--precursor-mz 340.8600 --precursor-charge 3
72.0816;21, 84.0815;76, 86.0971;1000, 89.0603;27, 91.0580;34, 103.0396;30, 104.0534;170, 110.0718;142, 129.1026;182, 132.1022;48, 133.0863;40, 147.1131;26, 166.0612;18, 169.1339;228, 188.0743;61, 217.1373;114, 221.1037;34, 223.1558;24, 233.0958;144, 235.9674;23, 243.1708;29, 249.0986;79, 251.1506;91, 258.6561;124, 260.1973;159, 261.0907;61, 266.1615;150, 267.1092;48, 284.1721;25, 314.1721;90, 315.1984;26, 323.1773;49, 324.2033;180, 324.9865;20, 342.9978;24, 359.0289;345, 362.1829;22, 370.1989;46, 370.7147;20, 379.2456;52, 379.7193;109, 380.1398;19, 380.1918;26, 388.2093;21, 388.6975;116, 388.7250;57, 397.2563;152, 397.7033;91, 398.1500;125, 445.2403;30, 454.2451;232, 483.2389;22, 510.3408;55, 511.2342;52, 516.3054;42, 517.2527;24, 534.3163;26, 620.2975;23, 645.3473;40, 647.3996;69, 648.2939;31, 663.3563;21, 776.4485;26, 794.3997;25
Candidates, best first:
* LMEHIHKL (99%)
Mods: none
Molecular formula: C46H77N13O11S
Precursor mass error: -0.4 ppm
Bond coverage: 7 of 7
Measured neutral mass: 1019.558 Da
Order not shown by the fragments: none
Assignments: K-17 immonium at 84.0815, L/I immonium at 86.0971, M immonium at 104.0534, H immonium at 110.0718, y1 at 132.1022, a2 at 217.1373, internal HI-28 at 223.1558, internal ME-28 at 233.0958, y2-17 at 243.1708, internal EH-18 at 249.0986, internal HI at 251.1506, y2 at 260.1973, internal ME at 261.0907, internal HK at 266.1615, internal EH at 267.1092, y5^2 at 324.2033, internal EHI-18 at 362.1829, y3-18 at 379.2456, y6-18^2 at 379.7193, internal MEH-18 at 380.1398, internal EHI at 380.1918, internal HIH at 388.2093, y6^2 at 388.7250, y3 at 397.2563, internal MEH at 398.1500, b7^2 at 445.2403, y7^2 at 454.2451, a4 at 483.2389, y4 at 510.3408, b4 at 511.2342, internal HIHK at 516.3054, internal EHIH at 517.2527, y5 at 647.3996, y6 at 776.4485

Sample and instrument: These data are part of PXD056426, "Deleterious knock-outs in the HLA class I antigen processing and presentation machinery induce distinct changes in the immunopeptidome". Material from Homo sapiens was analysed. Conditions of this sample: strain: HAP1; material: cultured cells; extract: HLA class I immunopeptides (W6/32 immunoprecipitation). No protease digestion was performed before the peptides were measured. MS/MS on Q Exactive HF, fragmentation by HCD.